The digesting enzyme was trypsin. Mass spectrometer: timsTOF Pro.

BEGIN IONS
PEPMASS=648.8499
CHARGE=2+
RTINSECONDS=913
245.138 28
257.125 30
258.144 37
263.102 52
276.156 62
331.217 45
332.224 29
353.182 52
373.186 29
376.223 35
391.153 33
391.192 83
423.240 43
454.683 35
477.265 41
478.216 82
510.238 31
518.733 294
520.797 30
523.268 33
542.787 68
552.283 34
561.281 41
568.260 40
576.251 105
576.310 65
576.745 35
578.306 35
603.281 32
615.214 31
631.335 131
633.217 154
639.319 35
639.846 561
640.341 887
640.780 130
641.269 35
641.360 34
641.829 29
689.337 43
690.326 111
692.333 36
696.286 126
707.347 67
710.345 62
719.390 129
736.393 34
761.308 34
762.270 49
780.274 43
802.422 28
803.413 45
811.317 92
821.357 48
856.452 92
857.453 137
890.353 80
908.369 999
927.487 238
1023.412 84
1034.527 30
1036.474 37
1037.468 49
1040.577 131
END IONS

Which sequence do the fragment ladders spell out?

With m/z 648.8499 and charge 2+, the precursor has a neutral mass of 1295.685 Da.

In the y series, reading runs from the C-terminus and begins at water plus a proton (19.018):
y 376.223: +357.205 = unidentified residues
y 477.265: +101.042 = T
y 719.390: +242.125 = possibly E + L/I, or K + N (order not shown)
y 856.452: +137.062 = H
y 927.487: +71.035 = A
y 1040.577: +113.090 = L/I
Final y -> MH+: 256.12 = a gap consistent with Q + Q

b fragments, read from the N-terminus, starting with one proton (1.007):
b2 257.125: +256.118 = a gap consistent with Q + Q
b 578.306: +321.181 = unidentified residues
b 707.347: +129.041 = E

b 707.347 plus y 477.265 differs from the neutral mass plus two protons by 113.09 = L/I

Sequence with mass gaps: [gap 256.118]LAHELT[gap 357.205]. I and L are not distinguished.

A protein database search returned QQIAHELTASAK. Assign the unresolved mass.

QQ weighs 256.117, for the gap of 256.118.
ASAK weighs 357.201, for the gap of 357.205.
Peptide mass: 1295.683 Da (calculated).

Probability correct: 99%
Assigned peaks: {"640.34": "precursor-NH3++", "639.85": "precursor-H2O++", "927.49": "y9+", "1040.58": "y10+", "719.39": "y7+", "690.33": "b6-NH3+", "856.45": "y8+", "707.35": "b6+", "576.31": "y11-NH3++", "353.18": "b3-NH3+", "803.41": "b7-NH3+", "689.34": "b6-H2O+", "423.24": "b4-H2O+", "477.27": "y5+", "561.28": "b5-NH3+", "578.31": "b5+", "376.22": "y4+", "257.13": "b2+", "520.80": "y10++", "802.42": "b7-H2O+"}
Another precursor seems to contribute: FDKPDSM[Oxidation]ADEK, 2+, precursor 649.78. Ions: b2+ 263.10, y2+ 276.16, b5+ 603.28, y6+ 696.29, y7+ 811.32, y8+ 908.37, b9+ 1023.41